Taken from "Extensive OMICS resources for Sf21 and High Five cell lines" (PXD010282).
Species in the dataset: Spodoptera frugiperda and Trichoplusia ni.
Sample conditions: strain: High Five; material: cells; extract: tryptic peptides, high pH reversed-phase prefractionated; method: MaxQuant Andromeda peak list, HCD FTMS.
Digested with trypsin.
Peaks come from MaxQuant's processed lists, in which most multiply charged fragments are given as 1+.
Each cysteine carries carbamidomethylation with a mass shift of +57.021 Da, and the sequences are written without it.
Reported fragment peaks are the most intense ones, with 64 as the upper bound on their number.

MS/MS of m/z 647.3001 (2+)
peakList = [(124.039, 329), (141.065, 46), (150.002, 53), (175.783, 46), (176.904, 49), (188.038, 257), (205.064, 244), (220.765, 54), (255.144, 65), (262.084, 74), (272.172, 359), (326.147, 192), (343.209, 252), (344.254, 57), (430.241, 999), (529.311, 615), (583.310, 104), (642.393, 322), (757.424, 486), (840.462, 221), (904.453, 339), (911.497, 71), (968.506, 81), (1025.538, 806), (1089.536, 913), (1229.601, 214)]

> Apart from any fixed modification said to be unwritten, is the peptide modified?
Yes (oxidation on M2 and oxidation on M6).

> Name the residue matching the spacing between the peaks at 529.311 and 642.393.
The spacing of 113.082 matches leucine or isoleucine (L/I), whose residue mass is 113.084.

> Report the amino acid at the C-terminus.
R, arginine.

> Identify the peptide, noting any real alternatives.
GM[+15.9949]GGAM[+15.9949]DLVSAPR
Confidence: firm, 99%

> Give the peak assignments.
141.065: b2-CH4SO
205.064: b2
255.144: y2-NH3
262.084: b3
272.172: y2
326.147: b5-CH4SO
343.209: y3
430.241: y4
529.311: y5
642.393: y6
757.424: y7
840.462: y8-CH4SO
904.453: y8
911.497: y9-CH4SO
1025.538: y11-CH4SO
1089.536: y11

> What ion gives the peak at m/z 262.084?
At m/z 262.084 the ion is b3, which denotes the first 3 residues (GMG), charge 1+.

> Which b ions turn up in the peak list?
b2 and b3.